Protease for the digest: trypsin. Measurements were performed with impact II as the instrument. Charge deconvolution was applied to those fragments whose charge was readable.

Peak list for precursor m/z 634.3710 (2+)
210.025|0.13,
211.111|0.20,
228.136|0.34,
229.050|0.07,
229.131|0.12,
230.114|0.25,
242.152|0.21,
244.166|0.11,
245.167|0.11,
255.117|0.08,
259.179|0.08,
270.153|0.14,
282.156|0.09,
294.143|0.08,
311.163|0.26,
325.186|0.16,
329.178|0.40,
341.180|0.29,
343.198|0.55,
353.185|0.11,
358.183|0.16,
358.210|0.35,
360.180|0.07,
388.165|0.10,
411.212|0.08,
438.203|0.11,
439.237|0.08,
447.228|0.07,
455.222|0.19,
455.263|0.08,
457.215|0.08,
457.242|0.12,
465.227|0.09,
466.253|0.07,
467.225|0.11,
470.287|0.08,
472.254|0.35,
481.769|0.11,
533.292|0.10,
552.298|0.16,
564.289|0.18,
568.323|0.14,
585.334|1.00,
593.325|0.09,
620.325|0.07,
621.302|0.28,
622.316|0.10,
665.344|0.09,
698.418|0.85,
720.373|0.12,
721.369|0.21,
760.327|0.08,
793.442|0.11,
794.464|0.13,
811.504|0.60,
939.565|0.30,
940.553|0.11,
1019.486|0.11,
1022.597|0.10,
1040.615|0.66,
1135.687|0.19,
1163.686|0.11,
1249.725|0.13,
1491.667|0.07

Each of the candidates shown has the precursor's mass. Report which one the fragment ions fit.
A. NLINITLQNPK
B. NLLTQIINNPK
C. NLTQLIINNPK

Candidate C, NLTQLIINNPK. Matched b and y ions stand at 5 for A, 7 for B and 12 for C.

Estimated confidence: very high, 99%
Assignments: 211.11 (b2-NH3), 228.14 (b2), 230.11 (internal TQ), 242.15 (internal QL), 244.17 (y2), 325.19 (internal LTQ-H2O), 329.18 (b3), 341.18 (y3-NH3), 343.20 (internal LTQ), 358.21 (y3), 439.24 (b4-H2O), 455.22 (y4-NH3), 455.26 (internal IINN), 457.24 (b4), 470.29 (y8^2), 472.25 (y4), 585.33 (y5), 698.42 (y6), 811.50 (y7), 939.57 (y8), 1022.60 (y9-H2O), 1040.62 (y9), 1135.69 (y10-H2O)